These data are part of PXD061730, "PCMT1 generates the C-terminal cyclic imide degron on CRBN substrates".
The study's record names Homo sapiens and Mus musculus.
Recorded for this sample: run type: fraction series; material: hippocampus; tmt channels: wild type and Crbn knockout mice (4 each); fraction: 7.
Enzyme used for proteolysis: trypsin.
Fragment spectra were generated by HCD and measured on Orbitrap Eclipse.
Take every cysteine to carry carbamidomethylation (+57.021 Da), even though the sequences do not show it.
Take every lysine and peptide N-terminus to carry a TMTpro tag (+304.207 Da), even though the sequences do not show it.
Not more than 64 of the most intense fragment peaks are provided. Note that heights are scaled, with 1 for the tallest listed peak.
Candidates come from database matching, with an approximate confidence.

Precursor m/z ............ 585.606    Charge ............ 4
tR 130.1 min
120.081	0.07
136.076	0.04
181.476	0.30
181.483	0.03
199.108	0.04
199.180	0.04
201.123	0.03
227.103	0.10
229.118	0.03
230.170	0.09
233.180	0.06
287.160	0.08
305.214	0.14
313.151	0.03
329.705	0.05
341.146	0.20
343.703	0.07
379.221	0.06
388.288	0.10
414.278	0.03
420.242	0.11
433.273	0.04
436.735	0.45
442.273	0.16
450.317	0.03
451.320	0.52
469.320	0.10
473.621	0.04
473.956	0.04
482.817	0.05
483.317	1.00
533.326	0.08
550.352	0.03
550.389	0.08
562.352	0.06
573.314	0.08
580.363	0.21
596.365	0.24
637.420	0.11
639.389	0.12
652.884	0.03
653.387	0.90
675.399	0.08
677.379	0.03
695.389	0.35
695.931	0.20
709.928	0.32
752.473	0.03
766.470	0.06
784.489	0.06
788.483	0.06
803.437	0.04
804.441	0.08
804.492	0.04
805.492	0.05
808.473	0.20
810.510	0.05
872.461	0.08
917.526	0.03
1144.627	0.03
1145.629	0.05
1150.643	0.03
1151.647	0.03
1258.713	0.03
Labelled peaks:
- 199.108: internal PE-CO
- 201.123: internal LD-CO
- 227.103: internal PE
- 229.118: internal LD
- 305.214: tag ion
- 341.146: internal PEN
- 420.242: b1
- 451.320: y1
- 483.317: b3^2+
- 533.326: b2
- 562.352: y2-H2O
- 580.363: y2
- 596.365: b5^2+
- 653.387: b6^2+
- 677.379: y3-H2O
- 695.389: y3
- 709.928: b7^2+
- 766.470: b8^2+
- 808.473: y4
Proposed sequence: DLKPENLLLDEK
Certainty: almost certain
Matched intensity: 58%; Bond coverage: 10 of 11; Neutral mass: 2338.395 Da; Order not shown by the fragments: P4-E5